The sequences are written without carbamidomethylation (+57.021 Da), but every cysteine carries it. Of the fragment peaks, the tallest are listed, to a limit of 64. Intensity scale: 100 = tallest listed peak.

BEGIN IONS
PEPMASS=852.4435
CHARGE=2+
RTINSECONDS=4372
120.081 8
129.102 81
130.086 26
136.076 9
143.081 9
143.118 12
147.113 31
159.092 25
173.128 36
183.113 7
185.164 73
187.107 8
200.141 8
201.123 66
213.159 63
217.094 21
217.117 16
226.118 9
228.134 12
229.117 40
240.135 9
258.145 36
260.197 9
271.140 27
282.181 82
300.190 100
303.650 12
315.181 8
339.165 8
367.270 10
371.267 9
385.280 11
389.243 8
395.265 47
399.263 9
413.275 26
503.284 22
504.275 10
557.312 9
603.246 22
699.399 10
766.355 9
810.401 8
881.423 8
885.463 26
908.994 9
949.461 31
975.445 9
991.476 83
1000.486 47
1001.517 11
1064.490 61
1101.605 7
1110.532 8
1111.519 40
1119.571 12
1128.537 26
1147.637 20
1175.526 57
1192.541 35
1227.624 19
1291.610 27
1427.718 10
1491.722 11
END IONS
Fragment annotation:
991.476  y8
129.102  y1-H2O
201.123  a2
229.117  b2
258.145  y2-H2O
147.113  y1
130.086  y1-NH3
159.092  imm(W)
603.246  internal PQFDD
1119.571  y9
504.275  y4
766.355  y6
389.243  y3
120.081  imm(F)
Peptide call: EVLGWKPQFDDIEK - strong
Modifications: none | Monoisotopic mass: 1702.8566 Da | Bond coverage: 7 of 13 | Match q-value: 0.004 | Species: Streptococcus mutans | Measured neutral mass: 1702.872 Da | Order not fixed by the main ion series: E1-V2, L3-W5, P7-Q8, F9-D10, I12-E13

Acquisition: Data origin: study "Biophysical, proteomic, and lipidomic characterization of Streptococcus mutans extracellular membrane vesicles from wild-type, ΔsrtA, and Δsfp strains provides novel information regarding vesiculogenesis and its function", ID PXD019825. organism=Streptococcus mutans serotype C. The sample was digested using trypsin. Spectrometer: Q Exactive HF.